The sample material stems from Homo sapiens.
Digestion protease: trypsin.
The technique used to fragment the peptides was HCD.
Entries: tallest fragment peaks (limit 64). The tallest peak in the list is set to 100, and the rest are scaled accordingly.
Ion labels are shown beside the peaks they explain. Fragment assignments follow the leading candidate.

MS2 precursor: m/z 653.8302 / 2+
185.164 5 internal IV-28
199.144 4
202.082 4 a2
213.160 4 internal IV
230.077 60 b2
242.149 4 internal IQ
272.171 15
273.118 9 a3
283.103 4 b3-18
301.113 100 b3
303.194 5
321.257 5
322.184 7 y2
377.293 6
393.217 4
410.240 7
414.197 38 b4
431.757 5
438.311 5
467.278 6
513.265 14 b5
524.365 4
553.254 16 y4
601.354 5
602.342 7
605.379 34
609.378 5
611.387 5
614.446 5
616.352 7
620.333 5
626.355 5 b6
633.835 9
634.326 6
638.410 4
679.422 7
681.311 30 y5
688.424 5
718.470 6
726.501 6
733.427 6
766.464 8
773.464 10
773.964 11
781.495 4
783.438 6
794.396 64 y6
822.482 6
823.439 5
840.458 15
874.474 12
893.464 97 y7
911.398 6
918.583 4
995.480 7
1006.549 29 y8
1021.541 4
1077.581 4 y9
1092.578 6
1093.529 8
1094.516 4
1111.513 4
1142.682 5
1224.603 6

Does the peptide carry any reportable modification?
Yes. Modification list: carbamylation on the N-terminus and carbamidomethylation on C8.

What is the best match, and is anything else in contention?
[Carbamyl]-DAAIVIQC[Carbamidomethyl]AFR
Confidence: confident